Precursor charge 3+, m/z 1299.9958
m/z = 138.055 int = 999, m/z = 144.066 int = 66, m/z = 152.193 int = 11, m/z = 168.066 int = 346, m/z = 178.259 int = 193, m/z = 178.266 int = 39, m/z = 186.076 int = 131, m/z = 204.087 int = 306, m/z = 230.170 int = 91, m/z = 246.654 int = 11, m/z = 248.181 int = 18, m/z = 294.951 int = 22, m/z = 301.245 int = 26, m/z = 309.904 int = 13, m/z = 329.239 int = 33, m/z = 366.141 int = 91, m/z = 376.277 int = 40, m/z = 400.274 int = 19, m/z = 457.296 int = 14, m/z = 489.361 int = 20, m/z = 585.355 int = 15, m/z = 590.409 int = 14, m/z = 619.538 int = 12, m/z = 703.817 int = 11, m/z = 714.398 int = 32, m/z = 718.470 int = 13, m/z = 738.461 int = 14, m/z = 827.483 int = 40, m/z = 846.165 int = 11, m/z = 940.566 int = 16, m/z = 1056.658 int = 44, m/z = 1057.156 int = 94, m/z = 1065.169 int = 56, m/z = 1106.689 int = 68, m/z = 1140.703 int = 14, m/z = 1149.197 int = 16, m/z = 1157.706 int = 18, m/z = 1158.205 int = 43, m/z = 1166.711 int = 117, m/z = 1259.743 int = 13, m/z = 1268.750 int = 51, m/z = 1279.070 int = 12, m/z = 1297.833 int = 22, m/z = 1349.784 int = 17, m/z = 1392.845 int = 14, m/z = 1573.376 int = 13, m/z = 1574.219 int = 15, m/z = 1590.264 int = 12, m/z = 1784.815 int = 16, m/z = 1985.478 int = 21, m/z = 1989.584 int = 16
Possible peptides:
- [TMT6plex]-VAGQELLK[TMT6plex]NQTLK[TMT6plex], glycosylated (about 1769 Da of glycan, composition uncertain), probability 0.90
Precursor neutral mass: 3896.966 Da
Fragment matches: HexNAc fragment at 138.055 | HexNAc fragment at 144.066 | HexNAc-2H2O at 168.066 | HexNAc-H2O at 186.076 | HexNAc at 204.087 | intact tag at 230.170 | a1 at 301.245 | b1 at 329.239 | HexHexNAc at 366.141 | y1 at 376.277 | b2 at 400.274 | b3 at 457.296 | y2 at 489.361 | b4 at 585.355 | y3 at 590.409 | b5 at 714.398 | y4 at 718.470 | b6 at 827.483 | b7 at 940.566 | Y0^2 at 1065.169 | Y1^2 at 1166.711 | b8 at 1297.833

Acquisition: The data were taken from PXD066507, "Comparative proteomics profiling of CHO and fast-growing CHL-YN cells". Organism(s): Cricetulus griseus. Conditions of this sample: tmt channels: CHO-K1-IgG cells, CHL-YN-IgG cells, lung tissue (triplicates); fraction: 12. Digestion protease: trypsin. Spectra were acquired by HCD fragmentation; the instrument was Orbitrap Fusion Lumos.